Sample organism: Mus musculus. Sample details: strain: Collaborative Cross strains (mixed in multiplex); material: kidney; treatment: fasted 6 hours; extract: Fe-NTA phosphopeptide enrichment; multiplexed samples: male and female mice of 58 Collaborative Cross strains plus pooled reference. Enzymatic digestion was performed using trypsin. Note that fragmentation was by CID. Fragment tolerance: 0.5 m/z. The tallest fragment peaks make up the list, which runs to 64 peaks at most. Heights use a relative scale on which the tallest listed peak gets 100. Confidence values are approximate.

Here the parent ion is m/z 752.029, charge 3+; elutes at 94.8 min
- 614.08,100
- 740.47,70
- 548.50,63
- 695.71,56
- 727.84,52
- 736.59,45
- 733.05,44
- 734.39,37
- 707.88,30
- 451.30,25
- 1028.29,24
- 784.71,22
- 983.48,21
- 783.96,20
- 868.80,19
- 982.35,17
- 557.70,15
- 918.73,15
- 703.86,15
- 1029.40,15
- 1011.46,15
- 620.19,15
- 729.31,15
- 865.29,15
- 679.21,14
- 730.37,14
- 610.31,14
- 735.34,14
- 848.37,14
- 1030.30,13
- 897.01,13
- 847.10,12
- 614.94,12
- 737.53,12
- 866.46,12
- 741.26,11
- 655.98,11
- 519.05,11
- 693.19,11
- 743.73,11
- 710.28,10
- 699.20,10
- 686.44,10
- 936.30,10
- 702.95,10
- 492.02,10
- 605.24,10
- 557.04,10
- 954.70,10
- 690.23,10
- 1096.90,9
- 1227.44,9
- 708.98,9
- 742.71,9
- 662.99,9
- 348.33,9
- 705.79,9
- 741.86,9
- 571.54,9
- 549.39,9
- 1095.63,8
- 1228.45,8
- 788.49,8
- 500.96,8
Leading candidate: (+304.21)-AQS(+79.97)LESLIYMNTQTDR
Assignment confidence: likely, 80%
Alternative assignments: (+304.21)-AQSLES(+79.97)LIYMNTQTDR [long shot, 5%]
Annotated peaks for the leading candidate: y4 at 519.05 | y9^2 at 571.54 | b8^2 at 614.08 | y5 at 620.19 | b9-18^2 or b4-98 at 686.44 | b9^2 at 695.71 | y6 at 734.39 | y6 M+1 at 735.34 | y7 at 865.29 | b6-18 at 982.35 | y8 at 1028.29 | y8 M+1 at 1029.40